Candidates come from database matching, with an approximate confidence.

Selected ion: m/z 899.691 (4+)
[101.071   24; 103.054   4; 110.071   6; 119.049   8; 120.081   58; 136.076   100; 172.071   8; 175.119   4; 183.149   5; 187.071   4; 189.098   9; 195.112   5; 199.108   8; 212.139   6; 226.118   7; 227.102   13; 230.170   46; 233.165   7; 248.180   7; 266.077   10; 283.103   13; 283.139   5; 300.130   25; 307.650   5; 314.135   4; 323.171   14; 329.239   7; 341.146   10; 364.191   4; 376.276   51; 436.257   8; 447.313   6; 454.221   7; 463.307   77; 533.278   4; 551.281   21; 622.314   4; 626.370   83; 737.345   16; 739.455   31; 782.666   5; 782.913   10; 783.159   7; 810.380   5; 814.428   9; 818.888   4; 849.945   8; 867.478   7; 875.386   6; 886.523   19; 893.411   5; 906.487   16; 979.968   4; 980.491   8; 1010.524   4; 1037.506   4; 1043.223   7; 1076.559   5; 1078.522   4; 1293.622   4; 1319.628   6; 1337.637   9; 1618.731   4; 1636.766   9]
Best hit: NGQPESEDK(tmt)YGTTPPQLDADSSYFLYSK(tmt) (prob. 90%)
Mods: a TMT 6/10/11-plex tag on K9 and a TMT 6/10/11-plex tag on K28; Elemental formula: C154[13C]8H241N35[15N]2O55; Calculated mass: 3594.7408 Da; Bonds covered: 9 of 27; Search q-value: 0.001; Taxon: Bos taurus
Peaks accounted for:
mz,ion
101.071,imm. Q
120.081,imm. F
136.076,imm. Y
172.071,b2
187.071,int(DA)
195.112,int(PP)
199.108,int(TP)
226.118,int(QP)
227.102,int(PE)
230.170,intact tag
283.103,b3-NH3
283.139,int(GQP)
300.130,b3
314.135,int(PES)
323.171,int(PPQ)
376.276,y1
436.257,int(PPQL)
463.307,y2
551.281,int(PPQLD)
626.370,y3
739.455,y4
810.380,b13-NH3++
818.888,b13++
886.523,y5
979.968,b16++
980.491,y15++
1636.766,b13

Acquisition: The analysed material came from Bos taurus. For digestion, trypsin was used. Note that the instrument was Q Exactive.